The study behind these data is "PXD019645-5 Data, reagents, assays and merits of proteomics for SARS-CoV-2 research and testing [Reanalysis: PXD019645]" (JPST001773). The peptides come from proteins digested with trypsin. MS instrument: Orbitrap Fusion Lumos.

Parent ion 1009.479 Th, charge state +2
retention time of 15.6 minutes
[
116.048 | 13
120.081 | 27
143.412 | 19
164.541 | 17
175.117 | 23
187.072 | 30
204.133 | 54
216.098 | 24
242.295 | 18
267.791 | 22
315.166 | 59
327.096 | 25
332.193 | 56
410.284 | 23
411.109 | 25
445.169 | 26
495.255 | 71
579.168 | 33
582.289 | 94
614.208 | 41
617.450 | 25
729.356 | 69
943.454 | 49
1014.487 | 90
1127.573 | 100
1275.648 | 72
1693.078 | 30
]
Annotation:
imm F 120.08
b2 187.07
y2 204.13
internal TN 216.10
y3-NH3 315.17
y3 332.19
internal TNND 445.17
y4 495.26
y5 582.29
b6-NH3 614.21
y6 729.36
y8 943.45
y9 1014.49
y10 1127.57
Best match: GETNNDLFLADVFSYQGK
Probability correct: 0.99
PTMs: none
Elemental formula: C90H132N22O31
Calculated mass: 2016.9429 Da
Intensity explained: 70%
Observed mass: 2016.943 Da
Residues the ladder does not order: G1-E2, T3-F8, D11-V12, G17-K18